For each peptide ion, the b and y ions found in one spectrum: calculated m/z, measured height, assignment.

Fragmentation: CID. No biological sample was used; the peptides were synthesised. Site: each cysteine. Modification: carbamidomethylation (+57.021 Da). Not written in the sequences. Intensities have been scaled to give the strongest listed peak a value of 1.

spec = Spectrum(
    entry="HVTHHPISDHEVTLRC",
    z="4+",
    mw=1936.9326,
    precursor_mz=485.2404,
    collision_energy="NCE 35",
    mz=[179.048, 237.135, 238.124, 275.144, 306.654, 324.679, 335.150, 338.182, 355.180, 387.856, 389.200, 411.722, 430.871, 442.887, 448.234, 455.238, 457.729, 463.893, 475.241, 488.574, 497.576, 512.752, 534.260, 535.271, 549.281, 558.759, 567.942, 581.281, 587.304, 600.965, 612.300, 615.301, 645.802, 648.350, 663.827, 732.357, 777.392, 914.451, 1024.496],
    intensity=[0.040, 0.070, 0.010, 0.070, 0.240, 0.020, 0.100, 0.060, 0.020, 0.200, 0.050, 0.040, 0.960, 1.000, 0.230, 0.050, 0.530, 0.800, 0.180, 0.020, 0.050, 0.200, 0.150, 0.040, 0.640, 0.130, 0.350, 0.210, 0.050, 0.080, 0.280, 0.080, 0.160, 0.370, 0.870, 0.120, 0.090, 0.010, 0.020],
    ion=["y1", "b2", "b4²⁺", "y4²⁺", "b5²⁺", "y5²⁺", "y2", "b3", "b6²⁺", "b10³⁺", "y6²⁺", "b7²⁺", "b11³⁺", "y11³⁺", "y3", "b8²⁺", "y7²⁺", "b12³⁺", "b4", "y12³⁺", "b13³⁺", "b9²⁺", "y13³⁺", "b14³⁺", "y4", "y9²⁺", "y14³⁺", "b10²⁺", "b15³⁺", "y15³⁺", "b5", "y10²⁺", "b11²⁺", "y5", "y11²⁺", "y12²⁺", "y6", "y7", "b9"]
)

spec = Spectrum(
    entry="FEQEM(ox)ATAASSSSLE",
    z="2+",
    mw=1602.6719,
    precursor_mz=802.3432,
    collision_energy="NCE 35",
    mz=[261.145, 348.177, 405.177, 435.209, 522.241, 534.219, 609.273, 680.310, 681.255, 751.347, 752.292, 852.395, 853.340, 923.432, 924.377, 995.414, 1070.467, 1082.446, 1169.478, 1199.510, 1256.510, 1327.568, 1343.542, 1456.626],
    intensity=[0.043, 0.033, 0.022, 0.065, 0.152, 0.054, 0.804, 0.815, 0.315, 0.424, 0.380, 0.261, 0.467, 0.152, 0.739, 1.000, 0.076, 0.283, 0.065, 0.054, 0.054, 0.011, 0.065, 0.011],
    ion=["y2", "y3", "b3", "y4", "y5", "b4", "y6", "y7", "b5", "y8", "b6", "y9", "b7", "y10", "b8", "b9", "y11", "b10", "b11", "y12", "b12", "y13", "b13", "b14"]
)

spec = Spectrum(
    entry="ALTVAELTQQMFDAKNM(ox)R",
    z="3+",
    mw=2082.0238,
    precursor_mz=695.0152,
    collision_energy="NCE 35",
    mz=[286.176, 318.168, 375.682, 385.245, 436.197, 449.216, 456.282, 514.736, 564.292, 578.766, 585.324, 635.329, 642.795, 750.356, 799.456, 814.382, 849.901, 897.425, 899.435, 927.515, 949.959, 1028.465, 1186.614, 1333.682],
    intensity=[0.030, 0.020, 0.060, 0.030, 0.020, 0.050, 0.030, 0.020, 0.020, 0.070, 0.040, 0.060, 0.160, 0.200, 0.040, 0.470, 1.000, 0.020, 0.270, 0.040, 0.600, 0.010, 0.010, 0.010],
    ion=["b3", "y5²⁺", "y6²⁺", "b4", "y3", "y7²⁺", "b5", "y8²⁺", "y4", "y9²⁺", "b6", "y5", "y10²⁺", "y6", "b8", "y13²⁺", "y14²⁺", "y7", "y15²⁺", "b9", "y16²⁺", "y8", "b11", "b12"]
)

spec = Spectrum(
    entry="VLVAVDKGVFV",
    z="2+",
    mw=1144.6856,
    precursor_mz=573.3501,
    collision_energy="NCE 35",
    mz=[213.160, 265.155, 312.228, 383.265, 421.245, 441.276, 467.274, 482.334, 514.811, 523.816, 549.340, 597.361, 664.366, 725.456, 763.435, 782.477, 834.472, 881.545, 933.540, 1028.614],
    intensity=[0.150, 0.460, 0.100, 0.130, 0.020, 0.050, 0.150, 0.180, 0.560, 0.030, 0.030, 0.030, 0.210, 0.050, 0.210, 0.030, 0.330, 1.000, 0.400, 0.230],
    ion=["b2", "y2", "b3", "b4", "y4", "b9²⁺", "y9²⁺", "b5", "b10²⁺", "y10²⁺", "y5", "b6", "y6", "b7", "y7", "b8", "y8", "b9", "y9", "b10"]
)

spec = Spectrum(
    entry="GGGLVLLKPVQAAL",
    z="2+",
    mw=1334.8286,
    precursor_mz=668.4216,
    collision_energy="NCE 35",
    mz=[203.139, 274.176, 285.156, 384.224, 402.235, 467.808, 497.308, 526.347, 531.837, 567.356, 582.889, 598.356, 602.874, 610.392, 611.400, 639.911, 726.451, 738.487, 839.535, 934.608, 952.619, 1051.687, 1062.667, 1133.704],
    intensity=[0.010, 0.020, 0.040, 0.130, 0.030, 0.040, 0.200, 0.020, 0.040, 0.410, 0.040, 0.270, 1.000, 0.610, 0.220, 0.350, 0.350, 0.180, 0.250, 0.090, 0.210, 0.060, 0.110, 0.090],
    ion=["y2", "y3", "b4", "b5", "y4", "b10²⁺", "b6", "y10²⁺", "b11²⁺", "b12²⁺", "y11²⁺", "y6", "b13²⁺", "b7", "y12²⁺", "y13²⁺", "y7", "b8", "y8", "b10", "y9", "y10", "b11", "b12"]
)

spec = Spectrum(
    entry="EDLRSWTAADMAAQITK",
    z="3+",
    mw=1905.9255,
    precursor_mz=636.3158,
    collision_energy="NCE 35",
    mz=[248.160, 361.245, 480.233, 489.303, 510.263, 515.751, 560.340, 573.265, 601.294, 674.304, 709.822, 762.418, 773.851, 775.393, 787.373, 830.393, 831.935, 877.445, 880.917, 888.421, 889.449, 948.482],
    intensity=[0.200, 0.200, 0.100, 0.300, 0.100, 0.200, 1.000, 0.500, 0.600, 0.700, 0.300, 0.400, 0.200, 0.100, 0.100, 0.700, 0.200, 0.600, 0.500, 0.100, 0.100, 0.200],
    ion=["y2", "y3", "b8²⁺", "y4", "y10²⁺", "b9²⁺", "y5", "b10²⁺", "b5", "b12²⁺", "b13²⁺", "y7", "b14²⁺", "y14²⁺", "b6", "b15²⁺", "y15²⁺", "y8", "b16²⁺", "b7", "y16²⁺", "y9"]
)

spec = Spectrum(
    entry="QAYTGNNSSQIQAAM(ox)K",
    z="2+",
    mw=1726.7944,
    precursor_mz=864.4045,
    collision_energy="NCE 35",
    mz=[294.148, 363.166, 365.185, 436.222, 464.214, 547.269, 564.281, 632.801, 635.278, 677.365, 683.325, 749.321, 764.857, 800.375, 805.424, 836.353, 892.456, 979.488, 1051.444, 1093.531, 1164.528, 1207.574, 1264.595, 1292.587, 1363.624, 1365.643, 1434.661, 1528.706, 1581.696],
    intensity=[0.143, 0.214, 0.322, 0.607, 0.071, 0.322, 0.750, 0.143, 0.036, 0.571, 0.428, 0.071, 1.000, 0.107, 0.250, 0.071, 0.571, 0.607, 0.071, 0.464, 0.214, 0.214, 0.536, 0.214, 0.143, 0.536, 0.071, 0.107, 0.071],
    ion=["y2", "b3", "y3", "y4", "b4", "y10²⁺", "y5", "y12²⁺", "b6", "y6", "y13²⁺", "b7", "y14²⁺", "y15²⁺", "y7", "b8", "y8", "y9", "b10", "y10", "b11", "y11", "y12", "b12", "b13", "y13", "b14", "y14", "b15"]
)

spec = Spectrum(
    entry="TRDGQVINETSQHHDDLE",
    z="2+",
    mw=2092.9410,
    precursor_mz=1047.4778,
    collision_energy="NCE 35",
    mz=[373.183, 430.204, 558.263, 628.257, 657.331, 733.853, 765.316, 770.416, 802.382, 832.879, 859.896, 861.390, 884.458, 893.375, 917.409, 918.903, 973.951, 980.407, 996.954, 1013.501, 1081.454, 1114.549, 1201.581, 1210.497, 1324.540, 1329.639, 1437.624, 1466.698, 1536.693, 1721.773, 1836.799],
    intensity=[0.090, 0.020, 0.040, 0.220, 0.080, 0.040, 0.140, 0.200, 0.150, 0.030, 0.460, 0.060, 0.100, 0.010, 1.000, 0.120, 0.830, 0.150, 0.030, 0.200, 0.120, 0.110, 0.050, 0.020, 0.130, 0.250, 0.070, 0.340, 0.010, 0.110, 0.020],
    ion=["b3", "b4", "b5", "y5", "b6", "b13²⁺", "y6", "b7", "b14²⁺", "y14²⁺", "b15²⁺", "y15²⁺", "b8", "y7", "b16²⁺", "y16²⁺", "b17²⁺", "y8", "y17²⁺", "b9", "y9", "b10", "b11", "y10", "y11", "b12", "y12", "b13", "y13", "y15", "y16"]
)

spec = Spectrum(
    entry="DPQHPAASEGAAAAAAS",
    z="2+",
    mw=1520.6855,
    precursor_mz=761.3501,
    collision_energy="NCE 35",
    mz=[461.235, 478.204, 602.273, 637.792, 646.294, 673.310, 703.837, 708.829, 717.331, 718.337, 933.406, 1061.465, 1132.502, 1203.539, 1274.576],
    intensity=[0.010, 0.010, 0.060, 0.280, 0.020, 0.630, 0.060, 1.000, 0.050, 0.030, 0.020, 0.030, 0.030, 0.040, 0.030],
    ion=["y6", "b4", "b13²⁺", "b14²⁺", "b6", "b15²⁺", "y16²⁺", "b16²⁺", "b7", "y9", "b9", "b11", "b12", "b13", "b14"]
)

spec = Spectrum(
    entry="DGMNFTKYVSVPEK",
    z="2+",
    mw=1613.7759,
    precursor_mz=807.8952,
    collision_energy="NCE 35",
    mz=[276.155, 373.208, 418.139, 472.277, 475.271, 528.745, 559.309, 565.208, 572.261, 599.329, 621.795, 656.351, 658.377, 666.255, 721.871, 734.842, 750.382, 794.350, 821.440, 949.535, 957.413, 1050.583, 1056.482, 1143.514, 1197.651, 1242.582, 1311.694, 1339.635, 1468.678],
    intensity=[0.030, 0.910, 0.020, 0.110, 0.010, 0.020, 0.210, 0.080, 0.020, 0.030, 0.020, 0.170, 0.120, 0.050, 0.070, 0.020, 1.000, 0.050, 0.220, 0.180, 0.100, 0.290, 0.220, 0.100, 0.130, 0.520, 0.050, 0.010, 0.070],
    ion=["y2", "y3", "b4", "y4", "y8²⁺", "b9²⁺", "y5", "b5", "b10²⁺", "y10²⁺", "b11²⁺", "y11²⁺", "y6", "b6", "y12²⁺", "b13²⁺", "y13²⁺", "b7", "y7", "y8", "b8", "y9", "b9", "b10", "y10", "b11", "y11", "b12", "b13"]
)

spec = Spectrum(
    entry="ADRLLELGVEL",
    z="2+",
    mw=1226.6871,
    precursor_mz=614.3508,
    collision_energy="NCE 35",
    mz=[261.145, 343.172, 360.213, 417.234, 434.748, 456.257, 484.282, 530.318, 548.803, 569.341, 578.832, 659.361, 698.383, 772.445, 811.467, 868.489, 885.529, 967.557, 1096.600],
    intensity=[0.130, 0.020, 0.020, 0.100, 0.020, 0.030, 0.260, 0.190, 1.000, 0.230, 0.030, 0.120, 0.270, 0.020, 0.400, 0.100, 0.020, 0.790, 0.080],
    ion=["y2", "b3", "y3", "y4", "b8²⁺", "b4", "b9²⁺", "y5", "b10²⁺", "b5", "y10²⁺", "y6", "b6", "y7", "b7", "b8", "y8", "b9", "b10"]
)